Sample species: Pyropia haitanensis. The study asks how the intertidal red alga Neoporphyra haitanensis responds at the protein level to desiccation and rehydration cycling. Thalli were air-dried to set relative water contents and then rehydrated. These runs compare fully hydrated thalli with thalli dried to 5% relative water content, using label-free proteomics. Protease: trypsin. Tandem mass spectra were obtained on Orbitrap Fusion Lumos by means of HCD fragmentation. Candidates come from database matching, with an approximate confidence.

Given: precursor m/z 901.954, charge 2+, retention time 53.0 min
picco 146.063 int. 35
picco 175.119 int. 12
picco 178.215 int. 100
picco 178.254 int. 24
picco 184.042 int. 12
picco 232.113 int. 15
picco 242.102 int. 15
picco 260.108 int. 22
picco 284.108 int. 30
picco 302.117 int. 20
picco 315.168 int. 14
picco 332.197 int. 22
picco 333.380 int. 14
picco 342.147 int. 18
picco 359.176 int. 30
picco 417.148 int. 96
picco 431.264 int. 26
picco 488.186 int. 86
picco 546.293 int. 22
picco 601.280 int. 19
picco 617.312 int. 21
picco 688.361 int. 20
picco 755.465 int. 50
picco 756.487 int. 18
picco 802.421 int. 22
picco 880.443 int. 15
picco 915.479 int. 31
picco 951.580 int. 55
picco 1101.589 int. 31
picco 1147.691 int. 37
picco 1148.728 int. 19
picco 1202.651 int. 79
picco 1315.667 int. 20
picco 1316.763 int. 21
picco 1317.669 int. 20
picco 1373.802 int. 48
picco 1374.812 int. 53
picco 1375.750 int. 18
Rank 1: [Acetyl]-MQDAITSVINAADVQGK, probability 99%
Mods: acetylation on the N-terminus
Peak annotations:
y3: 332.20
y4: 431.26
y5: 546.29
y7: 688.36
y8: 802.42
y11: 1101.59
y12: 1202.65
b2: 302.12
b3: 417.15
b4: 488.19
y3-NH3: 315.17
b2-H2O: 284.11
a1: 146.06